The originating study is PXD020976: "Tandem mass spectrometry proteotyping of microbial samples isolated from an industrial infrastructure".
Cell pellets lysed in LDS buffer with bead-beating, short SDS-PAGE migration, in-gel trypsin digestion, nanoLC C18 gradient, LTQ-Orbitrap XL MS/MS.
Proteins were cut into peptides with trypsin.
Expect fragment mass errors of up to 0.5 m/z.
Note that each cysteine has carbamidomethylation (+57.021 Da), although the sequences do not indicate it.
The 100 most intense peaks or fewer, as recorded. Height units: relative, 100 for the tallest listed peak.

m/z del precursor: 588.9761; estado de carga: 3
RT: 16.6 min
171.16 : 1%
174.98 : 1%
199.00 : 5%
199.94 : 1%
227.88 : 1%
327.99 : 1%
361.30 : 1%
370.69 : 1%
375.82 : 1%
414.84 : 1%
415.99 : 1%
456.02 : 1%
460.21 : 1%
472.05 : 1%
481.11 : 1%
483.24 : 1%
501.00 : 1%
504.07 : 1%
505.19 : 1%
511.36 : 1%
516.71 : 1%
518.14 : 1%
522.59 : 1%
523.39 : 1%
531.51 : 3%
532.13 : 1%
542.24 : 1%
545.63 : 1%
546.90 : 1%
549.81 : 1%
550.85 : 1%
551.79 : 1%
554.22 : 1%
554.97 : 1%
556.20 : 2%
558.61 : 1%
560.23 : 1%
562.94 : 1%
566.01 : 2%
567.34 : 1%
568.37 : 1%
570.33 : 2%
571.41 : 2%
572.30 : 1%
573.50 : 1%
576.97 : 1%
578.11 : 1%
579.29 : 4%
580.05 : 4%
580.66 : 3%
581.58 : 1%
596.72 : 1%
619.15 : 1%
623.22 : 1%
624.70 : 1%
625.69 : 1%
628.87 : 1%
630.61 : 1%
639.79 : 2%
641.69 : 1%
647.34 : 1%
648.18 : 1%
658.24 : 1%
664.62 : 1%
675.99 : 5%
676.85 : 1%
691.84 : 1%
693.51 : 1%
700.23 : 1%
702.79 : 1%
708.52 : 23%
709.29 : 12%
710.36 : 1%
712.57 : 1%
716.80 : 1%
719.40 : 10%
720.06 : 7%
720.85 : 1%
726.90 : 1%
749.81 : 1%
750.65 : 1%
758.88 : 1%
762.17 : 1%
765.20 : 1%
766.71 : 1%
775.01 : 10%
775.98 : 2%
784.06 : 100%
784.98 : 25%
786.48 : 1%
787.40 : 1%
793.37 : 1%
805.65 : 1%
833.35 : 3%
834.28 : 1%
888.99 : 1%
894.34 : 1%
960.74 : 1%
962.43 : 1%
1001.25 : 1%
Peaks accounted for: y13++ = 675.99; y14++ +S = 719.40; y15++ +E = 784.06; y16++ +V = 833.35; b2+ +VV = 199.00; y15-H2O++ = 775.01
Match: VVESGDAFEASLASVKR
How sure: very likely, 90%
PTMs: none
Elemental formula: C76H125N21O27
Calculated mass: 1763.9054 Da
Precursor error: +0.6 ppm
Bond coverage: 4 of 16
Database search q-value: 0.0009
Residues the ladder does not order: G5-R17